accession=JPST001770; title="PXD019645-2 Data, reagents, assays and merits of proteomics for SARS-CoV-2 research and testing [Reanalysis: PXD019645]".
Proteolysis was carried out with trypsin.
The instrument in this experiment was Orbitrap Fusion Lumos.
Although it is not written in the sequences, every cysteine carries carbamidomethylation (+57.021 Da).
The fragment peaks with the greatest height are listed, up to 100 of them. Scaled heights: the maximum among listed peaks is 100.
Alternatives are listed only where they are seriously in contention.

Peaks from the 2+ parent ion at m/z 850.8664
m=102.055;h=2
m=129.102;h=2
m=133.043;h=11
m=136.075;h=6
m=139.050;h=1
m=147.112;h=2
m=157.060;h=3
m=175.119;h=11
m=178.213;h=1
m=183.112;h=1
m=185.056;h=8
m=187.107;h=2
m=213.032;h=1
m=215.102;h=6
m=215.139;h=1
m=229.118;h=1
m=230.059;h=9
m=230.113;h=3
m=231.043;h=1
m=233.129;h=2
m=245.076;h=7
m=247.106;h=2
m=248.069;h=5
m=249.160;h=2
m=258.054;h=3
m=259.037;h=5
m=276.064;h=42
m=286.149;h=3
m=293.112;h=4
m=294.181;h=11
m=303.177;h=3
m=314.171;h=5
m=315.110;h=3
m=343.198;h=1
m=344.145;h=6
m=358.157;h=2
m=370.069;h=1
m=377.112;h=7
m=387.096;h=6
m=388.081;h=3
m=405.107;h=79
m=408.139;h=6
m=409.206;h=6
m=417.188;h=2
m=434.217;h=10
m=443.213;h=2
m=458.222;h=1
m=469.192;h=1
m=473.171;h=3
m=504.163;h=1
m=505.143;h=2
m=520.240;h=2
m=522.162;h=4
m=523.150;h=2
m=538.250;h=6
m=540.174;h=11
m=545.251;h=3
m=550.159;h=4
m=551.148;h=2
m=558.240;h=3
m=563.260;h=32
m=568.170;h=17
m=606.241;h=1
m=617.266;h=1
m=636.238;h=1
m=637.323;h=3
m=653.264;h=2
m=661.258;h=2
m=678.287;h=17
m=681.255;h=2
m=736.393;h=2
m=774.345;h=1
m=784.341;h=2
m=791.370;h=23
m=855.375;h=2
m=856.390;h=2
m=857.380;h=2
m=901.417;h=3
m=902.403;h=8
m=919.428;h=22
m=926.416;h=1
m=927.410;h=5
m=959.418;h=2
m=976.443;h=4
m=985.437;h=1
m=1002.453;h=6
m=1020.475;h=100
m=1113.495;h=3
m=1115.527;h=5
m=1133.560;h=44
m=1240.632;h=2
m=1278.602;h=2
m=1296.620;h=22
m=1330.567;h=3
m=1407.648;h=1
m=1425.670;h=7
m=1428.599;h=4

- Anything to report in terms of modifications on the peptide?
  None to report.

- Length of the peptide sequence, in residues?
  Length: 13 residues.

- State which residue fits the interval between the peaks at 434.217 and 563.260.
  The observed gap, 129.043, agrees with the residue mass of glutamate (E), 129.043.

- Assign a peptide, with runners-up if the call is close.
  CDEYITQLDEMQR, 99%

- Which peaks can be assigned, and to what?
  102.055	E immonium
133.043	a1
136.075	Y immonium
175.119	y1
215.139	int. IT
229.118	int. LD
230.113	int. TQ
245.076	int. DE
248.069	a2
258.054	b2-H2O
276.064	b2
286.149	y2-NH3
293.112	int. EY
303.177	y2
343.198	int. ITQ
377.112	a3
387.096	b3-H2O
405.107	b3
408.139	int. DEY
417.188	y3-NH3
434.217	y3
458.222	int. TQLD
540.174	a4
545.251	y4-H2O
550.159	b4-H2O
563.260	y4
568.170	b4
661.258	y5-NH3
678.287	y5
681.255	b5
774.345	y6-NH3
791.370	y6
901.417	y7-H2O
902.403	y7-NH3
919.428	y7
1020.475	y8
1133.560	y9
1278.602	y10-H2O
1296.620	y10
1407.648	y11-H2O
1425.670	y11